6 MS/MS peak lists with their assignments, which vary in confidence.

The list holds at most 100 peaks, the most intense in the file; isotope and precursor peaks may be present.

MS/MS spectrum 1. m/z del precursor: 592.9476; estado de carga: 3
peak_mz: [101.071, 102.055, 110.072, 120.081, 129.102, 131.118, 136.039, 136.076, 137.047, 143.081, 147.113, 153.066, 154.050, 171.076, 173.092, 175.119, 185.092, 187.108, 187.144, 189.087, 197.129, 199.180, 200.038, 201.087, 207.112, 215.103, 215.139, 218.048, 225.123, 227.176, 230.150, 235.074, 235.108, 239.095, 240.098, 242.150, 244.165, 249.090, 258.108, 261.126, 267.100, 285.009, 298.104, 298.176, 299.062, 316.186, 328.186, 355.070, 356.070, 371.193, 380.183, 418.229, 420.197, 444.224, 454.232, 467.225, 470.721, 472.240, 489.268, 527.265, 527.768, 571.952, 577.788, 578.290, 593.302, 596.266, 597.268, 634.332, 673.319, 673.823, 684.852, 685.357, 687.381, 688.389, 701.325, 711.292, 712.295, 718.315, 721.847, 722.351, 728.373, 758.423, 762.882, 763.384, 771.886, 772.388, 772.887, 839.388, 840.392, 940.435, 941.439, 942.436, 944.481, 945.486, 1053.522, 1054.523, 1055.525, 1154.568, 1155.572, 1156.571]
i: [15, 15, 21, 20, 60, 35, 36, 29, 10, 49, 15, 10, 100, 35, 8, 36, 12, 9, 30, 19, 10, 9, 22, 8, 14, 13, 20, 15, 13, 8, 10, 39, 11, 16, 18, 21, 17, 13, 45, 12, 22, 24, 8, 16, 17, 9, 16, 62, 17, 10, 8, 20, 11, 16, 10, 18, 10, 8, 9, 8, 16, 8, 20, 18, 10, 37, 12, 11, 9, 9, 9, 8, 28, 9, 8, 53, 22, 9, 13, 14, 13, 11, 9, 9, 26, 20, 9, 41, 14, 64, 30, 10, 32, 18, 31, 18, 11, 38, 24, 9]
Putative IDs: unidentified

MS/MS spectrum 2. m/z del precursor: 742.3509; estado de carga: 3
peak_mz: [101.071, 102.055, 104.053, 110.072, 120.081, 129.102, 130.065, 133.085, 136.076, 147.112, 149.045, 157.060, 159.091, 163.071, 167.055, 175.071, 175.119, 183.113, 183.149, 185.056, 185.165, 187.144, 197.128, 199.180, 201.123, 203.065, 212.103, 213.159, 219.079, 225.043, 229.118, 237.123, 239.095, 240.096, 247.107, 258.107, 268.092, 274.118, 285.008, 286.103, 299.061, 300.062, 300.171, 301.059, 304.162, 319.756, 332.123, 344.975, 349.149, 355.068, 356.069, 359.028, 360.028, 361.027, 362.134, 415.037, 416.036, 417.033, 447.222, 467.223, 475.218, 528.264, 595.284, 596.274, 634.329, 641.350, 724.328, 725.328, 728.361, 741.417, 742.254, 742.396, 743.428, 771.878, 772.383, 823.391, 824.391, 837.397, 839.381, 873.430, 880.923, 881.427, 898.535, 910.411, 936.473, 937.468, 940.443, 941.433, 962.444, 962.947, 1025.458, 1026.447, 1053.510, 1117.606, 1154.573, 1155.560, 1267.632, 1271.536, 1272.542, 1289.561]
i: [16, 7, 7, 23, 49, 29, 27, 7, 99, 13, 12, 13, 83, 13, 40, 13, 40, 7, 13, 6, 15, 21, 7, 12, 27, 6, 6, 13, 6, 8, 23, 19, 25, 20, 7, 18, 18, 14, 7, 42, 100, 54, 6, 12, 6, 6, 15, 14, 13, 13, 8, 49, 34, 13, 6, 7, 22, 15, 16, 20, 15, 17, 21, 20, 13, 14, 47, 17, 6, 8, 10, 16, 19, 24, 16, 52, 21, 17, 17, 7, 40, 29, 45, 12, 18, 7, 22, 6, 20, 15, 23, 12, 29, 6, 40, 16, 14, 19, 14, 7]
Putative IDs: no confident match

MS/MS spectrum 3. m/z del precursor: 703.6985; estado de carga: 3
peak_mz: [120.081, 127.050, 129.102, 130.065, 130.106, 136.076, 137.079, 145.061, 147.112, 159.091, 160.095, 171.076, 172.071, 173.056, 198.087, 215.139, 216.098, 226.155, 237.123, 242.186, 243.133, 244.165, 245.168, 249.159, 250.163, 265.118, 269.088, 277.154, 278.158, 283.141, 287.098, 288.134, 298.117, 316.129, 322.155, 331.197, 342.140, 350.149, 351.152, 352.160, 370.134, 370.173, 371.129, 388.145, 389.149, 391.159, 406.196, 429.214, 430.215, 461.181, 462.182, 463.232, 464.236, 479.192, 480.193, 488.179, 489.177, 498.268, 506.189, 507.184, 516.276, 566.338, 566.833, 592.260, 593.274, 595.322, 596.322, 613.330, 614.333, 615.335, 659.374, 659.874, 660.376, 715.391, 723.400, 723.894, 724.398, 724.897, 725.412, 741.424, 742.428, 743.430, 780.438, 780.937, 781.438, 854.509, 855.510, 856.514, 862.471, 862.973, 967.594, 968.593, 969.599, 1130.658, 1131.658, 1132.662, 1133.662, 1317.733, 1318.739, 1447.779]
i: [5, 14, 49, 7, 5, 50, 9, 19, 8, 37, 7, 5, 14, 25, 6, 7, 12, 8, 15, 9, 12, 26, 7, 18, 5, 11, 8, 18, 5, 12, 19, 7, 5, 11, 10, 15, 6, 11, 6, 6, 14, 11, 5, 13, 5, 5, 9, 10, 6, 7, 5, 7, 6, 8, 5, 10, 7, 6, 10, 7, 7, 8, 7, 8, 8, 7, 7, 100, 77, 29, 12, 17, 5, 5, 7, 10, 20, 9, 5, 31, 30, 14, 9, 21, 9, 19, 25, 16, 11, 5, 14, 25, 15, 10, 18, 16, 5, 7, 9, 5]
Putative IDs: no reliable match

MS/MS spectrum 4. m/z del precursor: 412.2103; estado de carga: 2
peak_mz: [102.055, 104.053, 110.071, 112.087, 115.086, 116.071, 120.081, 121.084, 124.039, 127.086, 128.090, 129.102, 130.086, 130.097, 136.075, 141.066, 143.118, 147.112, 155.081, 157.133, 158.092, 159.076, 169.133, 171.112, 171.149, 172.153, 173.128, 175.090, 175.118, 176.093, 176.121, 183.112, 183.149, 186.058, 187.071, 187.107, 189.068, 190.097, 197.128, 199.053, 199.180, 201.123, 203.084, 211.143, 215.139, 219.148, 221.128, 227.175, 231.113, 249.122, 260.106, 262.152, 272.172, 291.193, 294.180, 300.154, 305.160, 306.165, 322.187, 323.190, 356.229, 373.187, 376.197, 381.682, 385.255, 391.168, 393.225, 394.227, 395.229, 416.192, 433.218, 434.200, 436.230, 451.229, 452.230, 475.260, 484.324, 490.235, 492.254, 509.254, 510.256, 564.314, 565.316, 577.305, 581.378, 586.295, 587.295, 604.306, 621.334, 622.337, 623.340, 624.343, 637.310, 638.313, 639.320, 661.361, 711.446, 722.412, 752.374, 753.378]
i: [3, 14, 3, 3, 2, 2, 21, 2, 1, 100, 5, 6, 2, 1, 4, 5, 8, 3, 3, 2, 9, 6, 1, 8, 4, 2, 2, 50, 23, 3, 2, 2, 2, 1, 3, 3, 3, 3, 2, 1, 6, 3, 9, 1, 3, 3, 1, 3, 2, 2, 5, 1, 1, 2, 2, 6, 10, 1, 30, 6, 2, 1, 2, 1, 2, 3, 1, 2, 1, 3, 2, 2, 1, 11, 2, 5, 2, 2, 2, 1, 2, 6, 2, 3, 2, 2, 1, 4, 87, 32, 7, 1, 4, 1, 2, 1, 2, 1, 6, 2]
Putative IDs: unassigned

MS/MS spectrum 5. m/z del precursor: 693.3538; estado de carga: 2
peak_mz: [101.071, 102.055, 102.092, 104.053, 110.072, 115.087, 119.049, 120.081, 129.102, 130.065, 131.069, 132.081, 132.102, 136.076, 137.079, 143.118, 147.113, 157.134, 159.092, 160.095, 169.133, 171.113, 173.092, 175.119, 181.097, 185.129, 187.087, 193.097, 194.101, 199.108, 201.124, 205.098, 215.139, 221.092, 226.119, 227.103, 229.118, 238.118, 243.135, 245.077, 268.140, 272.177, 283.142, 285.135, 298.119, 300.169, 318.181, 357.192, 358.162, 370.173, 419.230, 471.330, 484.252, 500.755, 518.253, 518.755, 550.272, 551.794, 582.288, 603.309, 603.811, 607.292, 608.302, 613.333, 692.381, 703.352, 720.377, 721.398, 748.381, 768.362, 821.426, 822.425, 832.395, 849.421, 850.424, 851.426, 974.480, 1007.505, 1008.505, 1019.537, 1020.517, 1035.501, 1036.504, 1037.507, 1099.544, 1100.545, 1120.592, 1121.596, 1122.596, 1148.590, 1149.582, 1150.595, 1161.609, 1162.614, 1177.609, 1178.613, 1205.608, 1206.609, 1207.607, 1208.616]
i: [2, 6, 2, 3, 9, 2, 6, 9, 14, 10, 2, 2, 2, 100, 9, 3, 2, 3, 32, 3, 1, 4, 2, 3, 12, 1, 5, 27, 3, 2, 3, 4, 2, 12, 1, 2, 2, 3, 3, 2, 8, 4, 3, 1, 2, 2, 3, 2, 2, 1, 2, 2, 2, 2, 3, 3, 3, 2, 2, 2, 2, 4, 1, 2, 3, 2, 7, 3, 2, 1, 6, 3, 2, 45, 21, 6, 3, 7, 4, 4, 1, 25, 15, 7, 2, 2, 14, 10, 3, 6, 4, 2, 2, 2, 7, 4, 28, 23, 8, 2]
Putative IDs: not identified

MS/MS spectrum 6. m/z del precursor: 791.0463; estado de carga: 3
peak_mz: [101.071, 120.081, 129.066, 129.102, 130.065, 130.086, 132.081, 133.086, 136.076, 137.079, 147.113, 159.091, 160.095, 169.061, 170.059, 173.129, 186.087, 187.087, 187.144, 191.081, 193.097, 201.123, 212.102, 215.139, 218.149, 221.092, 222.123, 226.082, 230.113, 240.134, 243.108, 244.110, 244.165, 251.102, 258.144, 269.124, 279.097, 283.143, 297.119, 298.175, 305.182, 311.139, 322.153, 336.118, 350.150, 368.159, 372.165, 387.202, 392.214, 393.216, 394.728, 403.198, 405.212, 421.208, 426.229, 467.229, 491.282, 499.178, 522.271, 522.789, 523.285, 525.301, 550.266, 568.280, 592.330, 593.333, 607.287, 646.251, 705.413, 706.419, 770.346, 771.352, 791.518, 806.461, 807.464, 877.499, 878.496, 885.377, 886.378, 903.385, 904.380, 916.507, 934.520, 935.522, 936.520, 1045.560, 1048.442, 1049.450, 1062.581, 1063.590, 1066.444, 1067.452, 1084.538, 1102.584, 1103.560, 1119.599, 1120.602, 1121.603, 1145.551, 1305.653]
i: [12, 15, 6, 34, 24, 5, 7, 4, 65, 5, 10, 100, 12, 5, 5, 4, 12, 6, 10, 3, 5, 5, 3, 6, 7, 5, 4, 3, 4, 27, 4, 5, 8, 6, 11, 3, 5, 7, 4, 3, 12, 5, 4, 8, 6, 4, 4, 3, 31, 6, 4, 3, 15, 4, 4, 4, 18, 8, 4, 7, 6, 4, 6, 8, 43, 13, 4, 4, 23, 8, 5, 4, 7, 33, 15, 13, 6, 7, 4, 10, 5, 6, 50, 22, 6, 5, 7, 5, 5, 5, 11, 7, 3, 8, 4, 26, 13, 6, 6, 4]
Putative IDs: none found

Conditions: This one is from Drosophila melanogaster. The proteins had been digested by trypsin. Spectra were acquired by HCD fragmentation; the instrument was Q Exactive.